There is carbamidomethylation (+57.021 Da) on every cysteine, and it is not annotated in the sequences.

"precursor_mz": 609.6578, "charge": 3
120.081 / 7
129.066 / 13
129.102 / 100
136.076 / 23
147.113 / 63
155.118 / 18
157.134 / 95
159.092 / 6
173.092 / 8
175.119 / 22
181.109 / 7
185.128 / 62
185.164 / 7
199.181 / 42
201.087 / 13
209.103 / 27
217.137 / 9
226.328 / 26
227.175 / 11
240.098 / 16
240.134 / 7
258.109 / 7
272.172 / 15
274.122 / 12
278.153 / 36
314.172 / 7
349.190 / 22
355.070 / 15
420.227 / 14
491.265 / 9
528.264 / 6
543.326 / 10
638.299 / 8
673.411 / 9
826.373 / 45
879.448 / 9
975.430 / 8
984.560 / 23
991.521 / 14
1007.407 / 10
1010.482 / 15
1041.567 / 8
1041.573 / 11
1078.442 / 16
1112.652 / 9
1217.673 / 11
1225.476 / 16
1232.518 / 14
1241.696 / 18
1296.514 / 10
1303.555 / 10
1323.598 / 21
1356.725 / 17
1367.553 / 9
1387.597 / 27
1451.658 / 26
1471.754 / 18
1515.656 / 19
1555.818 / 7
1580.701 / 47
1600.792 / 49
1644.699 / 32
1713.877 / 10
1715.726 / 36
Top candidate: IIEDDEKPVDLTAGRR
Match probability: 0.99
Modifications: none | Intensity explained: 17% | Cleavages seen: 9 of 15 | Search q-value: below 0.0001 | Source protein: Protein piccolo (Pclo, Q9JKS6) | Location: 2867-2882 | Species: Rattus norvegicus | Precursor neutral mass: 1825.952 Da | Residues the ladder does not order: P8-D10, L11-R15
Fragment annotation:
175.119 → y1+
199.181 → a2+
227.175 → b2+
673.411 → y6+
984.560 → y9+
1112.652 → y10+
1241.696 → y11+
1356.725 → y12+
1471.754 → y13+
1600.792 → y14+
1713.877 → y15+
Likely interfering peptide: LAEQAERYDDM[+15.9949]AAAMK, charge 3, m/z 610.28; its peaks: y1+ 147.113, b2+ 185.128, y2+ 278.153, b3+ 314.172, y3+ 349.190, y4+ 420.227, y5+ 491.265, y6+ 638.299, y12+ 1387.597, y13+ 1515.656, y14+ 1644.699, y15+ 1715.726

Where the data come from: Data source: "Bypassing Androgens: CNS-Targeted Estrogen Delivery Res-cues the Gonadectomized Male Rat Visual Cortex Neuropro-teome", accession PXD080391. Taxonomy: Rattus norvegicus. Experimental condition: strain: Brown Norway; material: visual cortex; treatment: orchiectomy. Proteins were cut into peptides with trypsin. MS instrument: Orbitrap Exploris 480.